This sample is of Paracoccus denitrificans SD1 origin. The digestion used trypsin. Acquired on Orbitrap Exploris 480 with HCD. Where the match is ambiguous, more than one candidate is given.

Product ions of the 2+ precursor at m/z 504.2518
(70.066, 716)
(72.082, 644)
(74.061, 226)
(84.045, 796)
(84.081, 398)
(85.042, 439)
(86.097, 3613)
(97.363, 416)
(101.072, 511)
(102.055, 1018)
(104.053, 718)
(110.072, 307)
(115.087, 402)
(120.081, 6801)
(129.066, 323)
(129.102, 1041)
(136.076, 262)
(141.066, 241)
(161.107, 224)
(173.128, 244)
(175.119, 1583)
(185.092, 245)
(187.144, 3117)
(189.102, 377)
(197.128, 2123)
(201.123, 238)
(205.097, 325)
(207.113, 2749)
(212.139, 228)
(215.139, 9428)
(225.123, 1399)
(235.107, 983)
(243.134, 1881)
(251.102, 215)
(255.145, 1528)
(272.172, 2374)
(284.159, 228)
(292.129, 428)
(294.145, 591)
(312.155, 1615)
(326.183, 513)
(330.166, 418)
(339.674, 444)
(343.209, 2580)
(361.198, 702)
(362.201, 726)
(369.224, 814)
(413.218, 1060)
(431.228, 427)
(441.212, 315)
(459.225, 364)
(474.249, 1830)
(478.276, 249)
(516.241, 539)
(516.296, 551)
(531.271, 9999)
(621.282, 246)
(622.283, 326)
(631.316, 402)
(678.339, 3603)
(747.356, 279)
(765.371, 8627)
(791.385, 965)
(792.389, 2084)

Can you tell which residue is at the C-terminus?
R, that is, arginine.

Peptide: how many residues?
Its length is 9 residues.

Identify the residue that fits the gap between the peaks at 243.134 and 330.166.
The gap equals 87.032 and corresponds to serine (S), which has a residue mass of 87.032.

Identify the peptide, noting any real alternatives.
ELSFGMAPR (very strong, 99%)

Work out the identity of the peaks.
- imm. P, 70.066
- imm. E-H2O, 84.045
- imm. L/I, 86.097
- a1, 102.055
- imm. M, 104.053
- imm. F, 120.081
- int LS-CO, 173.128
- y1, 175.119
- int LS, 201.123
- int FG, 205.097
- int SF-CO, 207.113
- a2, 215.139
- b2-H2O, 225.123
- int SF, 235.107
- b2, 243.134
- y2-NH3, 255.145
- y2, 272.172
- int SFG, 292.129
- b3-H2O, 312.155
- y3-NH3, 326.183
- b3, 330.166
- y6++, 339.674
- y3, 343.209
- b4-H2O, 459.225
- y4, 474.249
- b5-H2O, 516.241
- y5, 531.271
- y6, 678.339
- y7-H2O, 747.356
- y7, 765.371

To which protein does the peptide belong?
HTH-type transcriptional regulator BhcR (bhcR, A1B8Z4), residues 264 to 272.

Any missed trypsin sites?
Zero missed sites.

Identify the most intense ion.
It is y5 at m/z 531.271: the last 5 residues (GMAPR), charge 1+.

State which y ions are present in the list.
y1, y2, y3, y4, y5, y6 and y7.